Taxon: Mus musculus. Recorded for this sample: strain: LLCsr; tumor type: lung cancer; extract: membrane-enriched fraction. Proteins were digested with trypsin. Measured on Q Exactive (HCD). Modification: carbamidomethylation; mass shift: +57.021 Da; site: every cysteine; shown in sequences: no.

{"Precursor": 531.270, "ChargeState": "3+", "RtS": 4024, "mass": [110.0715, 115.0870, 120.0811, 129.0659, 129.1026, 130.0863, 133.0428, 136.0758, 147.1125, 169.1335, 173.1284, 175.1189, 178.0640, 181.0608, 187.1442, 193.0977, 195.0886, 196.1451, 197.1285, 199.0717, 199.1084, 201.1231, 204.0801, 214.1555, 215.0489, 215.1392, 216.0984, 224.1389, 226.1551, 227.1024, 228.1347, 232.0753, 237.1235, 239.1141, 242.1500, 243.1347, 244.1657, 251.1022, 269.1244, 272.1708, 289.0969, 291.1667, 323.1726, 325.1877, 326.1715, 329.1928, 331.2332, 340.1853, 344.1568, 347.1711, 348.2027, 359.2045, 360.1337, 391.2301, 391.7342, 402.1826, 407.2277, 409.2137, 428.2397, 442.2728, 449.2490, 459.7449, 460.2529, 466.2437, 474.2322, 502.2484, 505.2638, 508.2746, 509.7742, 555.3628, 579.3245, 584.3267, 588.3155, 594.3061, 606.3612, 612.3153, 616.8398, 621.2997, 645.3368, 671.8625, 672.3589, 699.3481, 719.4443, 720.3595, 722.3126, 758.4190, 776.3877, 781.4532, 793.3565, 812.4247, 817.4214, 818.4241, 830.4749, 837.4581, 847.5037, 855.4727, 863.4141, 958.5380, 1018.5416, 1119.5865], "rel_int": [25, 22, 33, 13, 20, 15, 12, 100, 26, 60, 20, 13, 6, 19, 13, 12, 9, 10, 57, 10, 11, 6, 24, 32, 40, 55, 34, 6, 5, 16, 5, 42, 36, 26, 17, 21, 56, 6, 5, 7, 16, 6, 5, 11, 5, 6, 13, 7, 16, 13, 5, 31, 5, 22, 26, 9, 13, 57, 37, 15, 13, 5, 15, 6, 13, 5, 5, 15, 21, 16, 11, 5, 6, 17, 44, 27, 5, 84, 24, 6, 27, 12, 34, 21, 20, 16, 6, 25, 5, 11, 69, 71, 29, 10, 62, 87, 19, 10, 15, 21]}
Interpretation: ACQLTYPLHTYPK
Confidence: 99%
Next best: none found
Elemental formula: C73H110N18O20S
Calculated monoisotopic mass: 1590.7864 Da
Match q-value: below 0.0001
Source protein: Transmembrane protein 59 (Tmem59, Q9QY73)
Species: Mus musculus
Stretches of unproven order: A1-C2
Assignments:
imm(H): 110.0715
y1-H2O: 129.1026
y1-NH3: 130.0863
imm(C(cam)): 133.0428
imm(Y): 136.0758
y1: 147.1125
a2: 204.0801
y2-H2O: 226.1551
b2: 232.0753
y2: 244.1657
y5^2+: 323.1726
int(PLH): 348.2027
b3: 360.1337
int(CQL): 402.1826
y3: 407.2277
y7^2+: 428.2397
int(PLHT): 449.2490
y4: 508.2746
y8^2+: 509.7742
int(PLHTY): 612.3153
y10^2+: 616.8398
y5: 645.3368
y11-H2O^2+: 671.8625
y11-NH3^2+: 672.3589
y6: 758.4190
y7-H2O: 837.4581
y7: 855.4727
y8: 1018.5416
y9: 1119.5865